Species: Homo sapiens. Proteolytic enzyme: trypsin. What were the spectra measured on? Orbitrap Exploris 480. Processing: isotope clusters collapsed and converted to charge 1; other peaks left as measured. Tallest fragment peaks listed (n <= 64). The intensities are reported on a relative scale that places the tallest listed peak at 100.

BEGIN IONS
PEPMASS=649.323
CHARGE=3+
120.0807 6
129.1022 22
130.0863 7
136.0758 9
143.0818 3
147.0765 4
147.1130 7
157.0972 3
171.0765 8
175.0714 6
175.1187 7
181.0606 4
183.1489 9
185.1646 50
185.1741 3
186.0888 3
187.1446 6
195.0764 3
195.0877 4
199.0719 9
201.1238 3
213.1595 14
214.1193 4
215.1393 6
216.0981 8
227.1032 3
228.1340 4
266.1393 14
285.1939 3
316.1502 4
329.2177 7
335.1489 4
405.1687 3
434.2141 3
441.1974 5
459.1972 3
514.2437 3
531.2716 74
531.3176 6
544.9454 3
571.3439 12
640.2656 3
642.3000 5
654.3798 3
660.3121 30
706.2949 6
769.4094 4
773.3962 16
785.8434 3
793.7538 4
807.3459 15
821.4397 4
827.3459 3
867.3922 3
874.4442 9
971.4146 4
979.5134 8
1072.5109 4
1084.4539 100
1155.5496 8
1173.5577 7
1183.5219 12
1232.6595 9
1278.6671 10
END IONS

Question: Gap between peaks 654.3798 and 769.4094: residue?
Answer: The spacing comes out at 115.0296. That corresponds to aspartate (D), residue mass 115.0269.

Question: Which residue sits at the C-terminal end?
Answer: Arginine (R)

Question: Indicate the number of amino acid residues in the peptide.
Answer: Number of residues: 17.

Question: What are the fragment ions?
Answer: 175.1187 = y1 +R, 335.1489 = y2 +C[Carbamidomethyl], 434.2141 = y3 +V, 531.2716 = y4 +P, 266.1393 = y4^2+, 660.3121 = y5 +E, 773.3962 = y6 +L, 874.4442 = y7 +T, 329.2177 = b3 +KTV, 654.3798 = b6 +PID, 769.4094 = b7 +D, 1072.5109 = b10 +SSE, 1173.5577 = b11 +T, 514.2437 = y4-NH3, 642.3000 = y5-H2O, 1155.5496 = b11-H2O, 441.1974 = int(PIDD)

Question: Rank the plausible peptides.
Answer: {"KTVPIDDSSETLEPVC[Carbamidomethyl]R": 0.99}